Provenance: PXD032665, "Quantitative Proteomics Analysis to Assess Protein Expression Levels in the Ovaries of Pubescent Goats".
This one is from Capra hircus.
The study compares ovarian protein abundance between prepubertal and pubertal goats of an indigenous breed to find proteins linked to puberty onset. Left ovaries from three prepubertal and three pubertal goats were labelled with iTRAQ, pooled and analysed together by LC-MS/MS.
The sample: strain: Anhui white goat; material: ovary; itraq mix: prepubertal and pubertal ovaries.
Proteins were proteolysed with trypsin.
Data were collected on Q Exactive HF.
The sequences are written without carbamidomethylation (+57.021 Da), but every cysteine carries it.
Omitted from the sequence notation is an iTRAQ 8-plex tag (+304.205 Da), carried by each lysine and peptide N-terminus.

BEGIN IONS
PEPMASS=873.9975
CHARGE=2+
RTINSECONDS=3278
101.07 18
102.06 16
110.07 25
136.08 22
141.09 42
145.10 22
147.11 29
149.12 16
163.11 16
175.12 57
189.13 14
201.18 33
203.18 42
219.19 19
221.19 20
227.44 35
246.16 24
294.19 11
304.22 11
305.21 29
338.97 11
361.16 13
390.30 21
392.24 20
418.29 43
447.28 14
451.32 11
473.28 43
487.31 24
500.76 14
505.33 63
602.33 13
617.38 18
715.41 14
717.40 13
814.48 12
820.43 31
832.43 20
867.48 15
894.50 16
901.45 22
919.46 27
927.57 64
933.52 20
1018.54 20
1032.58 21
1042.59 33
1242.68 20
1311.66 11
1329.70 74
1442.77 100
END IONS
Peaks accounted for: y1 +R = 175.12 | y5 = 473.28 | y6 +E = 602.33 | y7 +L = 715.41 | y8 +V = 814.48 | y9 +L = 927.57 | y10 +D = 1042.59 | y12 +AE = 1242.68 | y13 +S = 1329.70 | b1 +L = 418.29 | b2 +S = 505.33 | b5 +AED = 820.43 | b6 +L = 933.52 | b7 +V = 1032.58 | b2-H2O = 487.31 | a1 = 390.30 | immonium E = 102.06
Candidates: {"LSAEDLVLEGAGLR": "very strong, 99%"}
Formula: C69[13C]7H131N20[15N]O25 | Bonds covered: 9 of 13 | Neutral mass: 1745.980 Da | Order not shown by the fragments: A3-E4, G10-L13